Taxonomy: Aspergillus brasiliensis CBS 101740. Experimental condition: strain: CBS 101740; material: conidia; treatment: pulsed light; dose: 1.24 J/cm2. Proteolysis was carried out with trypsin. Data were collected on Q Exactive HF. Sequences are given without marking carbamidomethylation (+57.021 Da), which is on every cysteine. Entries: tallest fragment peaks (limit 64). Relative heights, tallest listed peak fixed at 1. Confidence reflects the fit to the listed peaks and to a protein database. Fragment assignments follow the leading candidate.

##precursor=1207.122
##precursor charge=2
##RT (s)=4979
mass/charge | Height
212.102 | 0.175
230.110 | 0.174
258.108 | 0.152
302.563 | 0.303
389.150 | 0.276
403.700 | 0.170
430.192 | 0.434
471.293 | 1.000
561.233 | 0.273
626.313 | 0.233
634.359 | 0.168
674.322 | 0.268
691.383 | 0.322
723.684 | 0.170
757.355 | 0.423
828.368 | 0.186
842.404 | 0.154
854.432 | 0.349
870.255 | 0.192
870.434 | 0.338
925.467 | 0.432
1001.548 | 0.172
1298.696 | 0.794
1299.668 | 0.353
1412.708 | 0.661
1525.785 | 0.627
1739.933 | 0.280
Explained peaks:
y(4)	471.293
y(5) +Y	634.359
y(6) +G	691.383
y(7) +Y	854.432
y(8) +A	925.467
y(11) +PYI	1298.696
y(12) +N	1412.708
y(13) +I	1525.785
y(15) +TI	1739.933
b(4)	430.192
b(5) +M	561.233
b(6) +L	674.322
b(9) +TII	1001.548
b(7)-H2O	757.355
b(8)-H2O	870.434
internal NP	212.102
internal QE	258.108
internal QEM	389.150
Best hit: ATQEMLTIINPYIAYGYPNLK (almost certain)
Chemical formula: C112H173N25O32S; Share of listed intensity explained: 79%; Bonds covered: 11 of 20; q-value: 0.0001; From protein: Ribosomal protein L30 ferredoxin-like fold domain-containing protein (ASPBRDRAFT_24561, A0A1L9UYV3); Measured neutral mass: 2412.229 Da